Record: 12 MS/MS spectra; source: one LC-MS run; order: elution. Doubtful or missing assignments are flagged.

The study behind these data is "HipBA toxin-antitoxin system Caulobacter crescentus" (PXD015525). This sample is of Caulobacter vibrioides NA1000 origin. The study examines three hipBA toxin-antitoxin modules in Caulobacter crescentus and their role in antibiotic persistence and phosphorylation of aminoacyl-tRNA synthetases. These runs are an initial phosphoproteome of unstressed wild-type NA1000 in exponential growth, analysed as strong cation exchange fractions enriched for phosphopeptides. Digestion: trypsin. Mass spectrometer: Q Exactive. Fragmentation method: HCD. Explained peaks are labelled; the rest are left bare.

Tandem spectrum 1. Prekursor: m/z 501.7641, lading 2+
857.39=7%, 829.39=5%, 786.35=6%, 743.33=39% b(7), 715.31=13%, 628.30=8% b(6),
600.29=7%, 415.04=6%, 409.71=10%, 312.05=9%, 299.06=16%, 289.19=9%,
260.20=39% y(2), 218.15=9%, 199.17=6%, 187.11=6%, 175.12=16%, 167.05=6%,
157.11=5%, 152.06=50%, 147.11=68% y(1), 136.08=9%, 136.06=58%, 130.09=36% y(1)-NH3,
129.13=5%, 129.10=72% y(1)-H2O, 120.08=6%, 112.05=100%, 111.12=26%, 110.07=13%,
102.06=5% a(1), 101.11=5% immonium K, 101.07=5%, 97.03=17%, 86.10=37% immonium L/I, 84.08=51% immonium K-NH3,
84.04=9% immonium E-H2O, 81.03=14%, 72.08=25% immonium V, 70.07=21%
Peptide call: ERGAVDDLK
Certainty: 0.90
Elemental formula: C41H71N13O16
Bonds covered: 3 of 8
From protein: Uncharacterized protein (CCNA_00221, A0A0H3C4R2)

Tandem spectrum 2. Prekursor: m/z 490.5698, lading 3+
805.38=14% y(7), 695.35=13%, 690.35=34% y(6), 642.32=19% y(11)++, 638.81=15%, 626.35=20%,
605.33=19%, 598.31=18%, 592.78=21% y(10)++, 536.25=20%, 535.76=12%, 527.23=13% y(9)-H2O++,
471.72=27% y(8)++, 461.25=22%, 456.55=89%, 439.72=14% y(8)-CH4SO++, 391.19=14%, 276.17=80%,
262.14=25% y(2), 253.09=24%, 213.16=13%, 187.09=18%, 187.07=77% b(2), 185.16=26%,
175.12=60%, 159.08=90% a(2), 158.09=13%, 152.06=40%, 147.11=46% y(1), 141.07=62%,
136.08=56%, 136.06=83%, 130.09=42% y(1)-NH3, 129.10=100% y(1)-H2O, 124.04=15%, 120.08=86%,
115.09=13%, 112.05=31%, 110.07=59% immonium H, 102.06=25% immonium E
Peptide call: GEVLEHDPM[Oxidation]ALDK
Certainty: 0.99
Elemental formula: C62H100N16O23S
Bonds covered: 7 of 12
From protein: Small ribosomal subunit protein uS3 (rpsC, B8H4E0)

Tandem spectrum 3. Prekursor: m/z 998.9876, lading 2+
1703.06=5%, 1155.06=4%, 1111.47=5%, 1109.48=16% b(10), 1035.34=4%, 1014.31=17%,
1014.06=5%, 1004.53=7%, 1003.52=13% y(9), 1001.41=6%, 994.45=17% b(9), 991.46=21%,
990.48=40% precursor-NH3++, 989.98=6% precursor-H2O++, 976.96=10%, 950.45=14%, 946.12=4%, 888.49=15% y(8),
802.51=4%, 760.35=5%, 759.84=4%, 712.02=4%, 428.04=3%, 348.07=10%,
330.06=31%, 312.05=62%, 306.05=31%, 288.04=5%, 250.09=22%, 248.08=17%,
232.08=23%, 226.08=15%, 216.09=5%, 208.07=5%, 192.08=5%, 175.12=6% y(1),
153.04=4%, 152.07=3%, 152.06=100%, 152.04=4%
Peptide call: RSQTFSTADDNQSAVTIR
Certainty: 0.60

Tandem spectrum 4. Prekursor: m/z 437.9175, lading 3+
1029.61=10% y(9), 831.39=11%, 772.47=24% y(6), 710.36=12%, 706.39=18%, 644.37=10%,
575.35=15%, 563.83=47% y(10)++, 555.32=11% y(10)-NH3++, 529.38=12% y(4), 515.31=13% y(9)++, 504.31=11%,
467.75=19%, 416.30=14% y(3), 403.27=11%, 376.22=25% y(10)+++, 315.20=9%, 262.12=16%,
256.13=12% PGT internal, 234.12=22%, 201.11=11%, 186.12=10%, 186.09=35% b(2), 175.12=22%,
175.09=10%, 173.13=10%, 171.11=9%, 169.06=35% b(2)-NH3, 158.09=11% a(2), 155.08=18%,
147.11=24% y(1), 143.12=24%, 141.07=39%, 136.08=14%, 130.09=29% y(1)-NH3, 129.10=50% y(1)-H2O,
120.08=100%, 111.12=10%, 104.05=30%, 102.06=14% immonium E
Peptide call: ANPGTVNELLRK
Certainty: 0.99
Elemental formula: C56H98N18O18
Bonds covered: 6 of 11
From protein: Aspartyl/glutamyl-tRNA(Asn/Gln) amidotransferase subunit B (gatB, Q9A5L1)
Apparently also in the isolation window: NFNPMMATAGKK, 3+, precursor 437.22. Ions: 262.12 b(2); 403.27 y(4); 504.31 y(5); 575.35 y(6); 706.39 y(7)

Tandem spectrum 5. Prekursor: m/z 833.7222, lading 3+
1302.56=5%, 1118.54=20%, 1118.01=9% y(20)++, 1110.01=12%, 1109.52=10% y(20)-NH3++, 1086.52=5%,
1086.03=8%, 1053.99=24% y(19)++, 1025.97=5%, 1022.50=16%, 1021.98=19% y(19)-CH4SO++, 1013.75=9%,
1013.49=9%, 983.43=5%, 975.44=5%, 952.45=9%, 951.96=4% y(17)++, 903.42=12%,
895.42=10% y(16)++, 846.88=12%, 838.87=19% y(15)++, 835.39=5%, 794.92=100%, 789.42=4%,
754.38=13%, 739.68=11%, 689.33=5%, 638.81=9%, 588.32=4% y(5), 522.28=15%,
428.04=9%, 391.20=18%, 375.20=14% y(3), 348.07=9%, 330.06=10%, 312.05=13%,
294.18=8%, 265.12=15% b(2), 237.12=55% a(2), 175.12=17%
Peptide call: TYQGM[Oxidation]IIGENSRSDDLDVNPMK
Certainty: 0.90
Elemental formula: C103H167N29O39S2
Bonds covered: 7 of 21
From protein: Large ribosomal subunit assembly factor BipA (bipA, A0A0H3C6J8)

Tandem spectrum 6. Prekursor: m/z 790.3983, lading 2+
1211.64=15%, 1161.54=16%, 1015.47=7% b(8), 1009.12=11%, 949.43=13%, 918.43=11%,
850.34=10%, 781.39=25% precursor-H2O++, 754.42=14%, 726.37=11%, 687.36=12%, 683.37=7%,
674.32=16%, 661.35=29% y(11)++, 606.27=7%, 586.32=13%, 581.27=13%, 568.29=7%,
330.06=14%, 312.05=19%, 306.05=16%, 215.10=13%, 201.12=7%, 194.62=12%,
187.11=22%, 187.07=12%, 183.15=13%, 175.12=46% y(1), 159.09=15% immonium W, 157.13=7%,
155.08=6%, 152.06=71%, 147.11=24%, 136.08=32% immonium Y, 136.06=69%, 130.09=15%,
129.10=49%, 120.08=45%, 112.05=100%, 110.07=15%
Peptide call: EEAWTRLEGVYAR
Certainty: 0.90
Elemental formula: C70H106N20O22
Bonds covered: 3 of 12
From protein: 30S ribosomal protein S1 (CCNA_03702, A0A0H3CCW5)
Apparently also in the isolation window: AAGRDVIALSAGEPDFDTPDNIK, 3+, precursor 791.40. Ions: 147.11 y(1); 586.32 y(5); 754.42 b(8); 1161.54 y(10); 1211.64 b(13)

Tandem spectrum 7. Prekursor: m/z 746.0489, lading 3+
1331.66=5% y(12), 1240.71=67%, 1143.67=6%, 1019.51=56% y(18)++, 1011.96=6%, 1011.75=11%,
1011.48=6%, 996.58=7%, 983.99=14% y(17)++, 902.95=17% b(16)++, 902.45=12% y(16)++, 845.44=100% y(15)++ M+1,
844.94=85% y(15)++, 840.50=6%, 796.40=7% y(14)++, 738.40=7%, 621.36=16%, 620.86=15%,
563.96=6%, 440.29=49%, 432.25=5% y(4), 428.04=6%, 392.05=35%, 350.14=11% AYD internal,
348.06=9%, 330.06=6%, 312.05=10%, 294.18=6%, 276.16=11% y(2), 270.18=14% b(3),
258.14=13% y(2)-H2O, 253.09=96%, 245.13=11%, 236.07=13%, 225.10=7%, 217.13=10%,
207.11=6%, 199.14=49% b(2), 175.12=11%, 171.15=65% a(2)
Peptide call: VVAYDPFLSPERAVEMGVEK
Certainty: 0.90
Elemental formula: C101H158N24O31S
Bonds covered: 8 of 19
From protein: D-3-phosphoglycerate dehydrogenase (CCNA_03322, A0A0H3CCT7)

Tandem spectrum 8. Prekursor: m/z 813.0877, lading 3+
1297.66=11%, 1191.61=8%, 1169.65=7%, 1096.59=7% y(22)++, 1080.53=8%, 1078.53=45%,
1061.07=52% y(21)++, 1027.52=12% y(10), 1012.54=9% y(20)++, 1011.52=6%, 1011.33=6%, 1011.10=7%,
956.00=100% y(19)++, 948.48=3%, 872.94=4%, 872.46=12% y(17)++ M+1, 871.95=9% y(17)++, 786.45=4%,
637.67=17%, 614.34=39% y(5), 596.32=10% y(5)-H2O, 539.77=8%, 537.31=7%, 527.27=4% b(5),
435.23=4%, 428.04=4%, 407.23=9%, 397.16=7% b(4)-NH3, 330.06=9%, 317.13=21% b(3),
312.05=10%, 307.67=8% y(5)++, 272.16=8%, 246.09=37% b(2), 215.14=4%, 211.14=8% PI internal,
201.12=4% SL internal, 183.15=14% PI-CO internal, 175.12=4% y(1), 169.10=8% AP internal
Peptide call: MNAPIPASSLSILDAAGVDPDRAR
Certainty: 0.90
Elemental formula: C103H173N31O35S
Bonds covered: 8 of 23
From protein: Zn-dependent protease TldD (CCNA_03522, A0A0H3CDI5)

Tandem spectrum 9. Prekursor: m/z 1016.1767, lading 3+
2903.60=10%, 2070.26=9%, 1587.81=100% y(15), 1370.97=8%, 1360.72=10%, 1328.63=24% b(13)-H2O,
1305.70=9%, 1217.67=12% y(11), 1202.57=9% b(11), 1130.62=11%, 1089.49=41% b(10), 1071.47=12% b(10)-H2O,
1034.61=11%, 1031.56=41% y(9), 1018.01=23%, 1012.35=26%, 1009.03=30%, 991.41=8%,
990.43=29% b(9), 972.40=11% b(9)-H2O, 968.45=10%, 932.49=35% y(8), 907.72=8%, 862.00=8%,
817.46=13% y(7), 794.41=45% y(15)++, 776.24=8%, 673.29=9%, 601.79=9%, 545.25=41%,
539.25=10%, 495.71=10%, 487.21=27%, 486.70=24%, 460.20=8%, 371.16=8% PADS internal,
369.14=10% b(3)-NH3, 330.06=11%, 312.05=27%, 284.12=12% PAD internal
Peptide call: QEQVTDMSAVLSGLPADSSVVDTEVEVLK
Certainty: 0.90
Elemental formula: C129H216N32O50S
Bonds covered: 8 of 28
From protein: non-specific protein-tyrosine kinase (CCNA_00163, A0A0H3C4L4)

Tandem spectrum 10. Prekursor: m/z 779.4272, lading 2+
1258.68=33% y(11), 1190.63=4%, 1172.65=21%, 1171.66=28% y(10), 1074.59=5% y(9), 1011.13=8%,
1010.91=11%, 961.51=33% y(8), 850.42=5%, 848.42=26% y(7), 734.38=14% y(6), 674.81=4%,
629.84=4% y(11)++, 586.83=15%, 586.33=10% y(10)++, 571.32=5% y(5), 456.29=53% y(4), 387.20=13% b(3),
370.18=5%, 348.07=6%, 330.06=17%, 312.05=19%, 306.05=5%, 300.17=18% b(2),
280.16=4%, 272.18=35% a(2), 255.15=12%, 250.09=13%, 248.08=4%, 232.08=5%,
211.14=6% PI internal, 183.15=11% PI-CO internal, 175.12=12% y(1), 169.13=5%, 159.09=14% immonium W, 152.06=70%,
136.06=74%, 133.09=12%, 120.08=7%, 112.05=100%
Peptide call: WLSPILNYDPLAR
Certainty: 0.99
Elemental formula: C74H112N18O19
Bonds covered: 9 of 12
From protein: Methionine synthase (CCNA_02221, A0A0H3CA50)

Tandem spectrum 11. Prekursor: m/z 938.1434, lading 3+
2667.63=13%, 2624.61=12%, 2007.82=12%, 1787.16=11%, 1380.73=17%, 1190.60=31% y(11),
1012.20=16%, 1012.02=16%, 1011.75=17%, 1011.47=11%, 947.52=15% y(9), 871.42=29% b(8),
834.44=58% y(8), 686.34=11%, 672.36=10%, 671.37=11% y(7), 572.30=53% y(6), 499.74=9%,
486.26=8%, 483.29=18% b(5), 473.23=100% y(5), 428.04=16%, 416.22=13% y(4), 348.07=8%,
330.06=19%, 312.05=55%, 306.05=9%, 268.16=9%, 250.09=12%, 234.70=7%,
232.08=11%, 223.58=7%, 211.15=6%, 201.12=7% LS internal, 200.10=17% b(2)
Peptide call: AQLGLSWDPLNAEGGLDQIYVVGPDGK
Certainty: 0.90
Elemental formula: C126H194N32O41
Bonds covered: 10 of 26
From protein: Alkaline phosphatase (CCNA_02545, A0A0H3CCE1)

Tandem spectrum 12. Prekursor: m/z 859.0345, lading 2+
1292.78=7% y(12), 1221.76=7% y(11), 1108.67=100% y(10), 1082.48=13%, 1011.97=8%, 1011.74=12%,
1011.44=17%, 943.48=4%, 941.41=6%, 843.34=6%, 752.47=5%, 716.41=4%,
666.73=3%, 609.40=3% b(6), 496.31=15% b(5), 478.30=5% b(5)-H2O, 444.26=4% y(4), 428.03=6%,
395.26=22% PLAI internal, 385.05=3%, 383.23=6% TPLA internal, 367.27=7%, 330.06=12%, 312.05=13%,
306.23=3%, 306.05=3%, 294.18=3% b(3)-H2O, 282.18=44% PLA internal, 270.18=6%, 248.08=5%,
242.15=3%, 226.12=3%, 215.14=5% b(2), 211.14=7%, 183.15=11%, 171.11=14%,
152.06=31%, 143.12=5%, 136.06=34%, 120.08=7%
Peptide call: ITPLAIPEVLLITPAR
Certainty: 0.90
Elemental formula: C81H141N19O21
Bonds covered: 5 of 15
From protein: dTDP-4-dehydrorhamnose 3,5-epimerase (CCNA_03748, A0A0H3CD10)